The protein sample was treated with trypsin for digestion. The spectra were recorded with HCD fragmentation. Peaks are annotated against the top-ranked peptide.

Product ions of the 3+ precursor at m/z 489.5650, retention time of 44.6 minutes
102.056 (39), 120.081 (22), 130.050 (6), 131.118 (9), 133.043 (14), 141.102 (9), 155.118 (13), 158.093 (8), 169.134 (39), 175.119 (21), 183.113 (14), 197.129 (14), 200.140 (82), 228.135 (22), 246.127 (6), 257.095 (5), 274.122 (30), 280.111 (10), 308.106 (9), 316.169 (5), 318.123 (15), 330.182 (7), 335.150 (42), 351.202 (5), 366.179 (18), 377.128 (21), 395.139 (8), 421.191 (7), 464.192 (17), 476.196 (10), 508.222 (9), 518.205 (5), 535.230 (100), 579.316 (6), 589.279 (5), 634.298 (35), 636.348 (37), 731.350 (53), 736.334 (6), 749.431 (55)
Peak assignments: 175.12 [y1+ +R], 335.15 [y2+ +C[+57.0215]], 464.19 [y3+ +E], 535.23 [y4+ +A], 634.30 [y5+ +V], 731.35 [y6+ +P], 366.18 [y6++], 274.12 [b2+ +IC[+57.0215]], 421.19 [b3+ +F], 508.22 [b4+ +S], 736.33 [b6+ +VE], 158.09 [y1-NH3+], 318.12 [y2-NH3+], 518.21 [y4-NH3+], 589.28 [b5-H2O+], 246.13 [a2+], 169.13 [internal PV-CO], 197.13 [internal PV], 280.11 [internal C[+57.0215]F-CO], 308.11 [internal C[+57.0215]F], 377.13 [internal C[+57.0215]FS-H2O], 395.14 [internal C[+57.0215]FS], 102.06 [Imm-E], 120.08 [Imm-F], 133.04 [Imm-C(cam)]
Candidate: IC[+57.0215]FSVEPVAEC[+57.0215]R
Match probability: 0.99
Lower-ranked matches: none
Error: +2.6 ppm; Bonds covered: 9 of 11; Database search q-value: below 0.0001; Precursor neutral mass: 1465.673 Da; Order taken from the database: I1-C2, V5-E6